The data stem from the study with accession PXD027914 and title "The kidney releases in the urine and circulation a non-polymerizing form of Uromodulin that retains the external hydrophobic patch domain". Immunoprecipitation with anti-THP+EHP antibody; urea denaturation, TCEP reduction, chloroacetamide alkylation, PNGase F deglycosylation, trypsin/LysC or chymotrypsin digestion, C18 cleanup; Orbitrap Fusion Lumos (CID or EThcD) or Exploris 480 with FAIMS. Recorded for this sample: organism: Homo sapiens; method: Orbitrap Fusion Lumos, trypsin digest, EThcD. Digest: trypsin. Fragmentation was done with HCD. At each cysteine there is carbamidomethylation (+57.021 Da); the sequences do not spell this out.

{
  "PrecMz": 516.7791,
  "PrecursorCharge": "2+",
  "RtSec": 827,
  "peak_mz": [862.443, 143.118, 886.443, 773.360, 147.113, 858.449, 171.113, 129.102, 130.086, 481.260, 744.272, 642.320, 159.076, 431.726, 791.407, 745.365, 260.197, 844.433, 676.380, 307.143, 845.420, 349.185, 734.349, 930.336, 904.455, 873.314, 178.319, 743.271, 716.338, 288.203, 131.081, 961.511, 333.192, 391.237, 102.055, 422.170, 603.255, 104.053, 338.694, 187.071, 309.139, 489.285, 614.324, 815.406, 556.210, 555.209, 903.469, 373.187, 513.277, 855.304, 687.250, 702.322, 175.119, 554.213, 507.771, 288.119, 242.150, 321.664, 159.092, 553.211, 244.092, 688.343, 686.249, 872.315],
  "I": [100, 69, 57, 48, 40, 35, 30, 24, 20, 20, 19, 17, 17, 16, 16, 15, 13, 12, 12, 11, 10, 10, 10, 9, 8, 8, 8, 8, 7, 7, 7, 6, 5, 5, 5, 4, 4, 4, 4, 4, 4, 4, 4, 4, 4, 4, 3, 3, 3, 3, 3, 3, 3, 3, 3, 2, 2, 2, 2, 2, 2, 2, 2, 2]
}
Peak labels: y1 at 147.113; y2 at 260.197; y3 at 391.237; y5 at 676.380; y5(2+) at 338.694; y6 at 791.407; y7 at 862.443; y7(2+) at 431.726; y8 at 961.511; y8(2+) at 481.260; b2 at 171.113; b3 at 242.150; b5 at 513.277; b6 at 642.320; b6(2+) at 321.664; b7 at 773.360; b8 at 886.443; y1-18 at 129.102; y1-17 at 130.086; y7-18 at 844.433; y7-17 at 845.420; a2 at 143.118; a6 at 614.324; a7 at 745.365; a8 at 858.449; prec-18(2+) at 507.771; internal-AD-28 at 159.076; internal-AD at 187.071; imm E at 102.055; imm M at 104.053
Peptide candidates:
#1 AVADREMLK (secure, 99%)
Mods: none | Formula: C43H77N13O14S | Calculated mass: 1031.5434 Da | Share of listed intensity explained: 77% | Observed mass: 1031.544 Da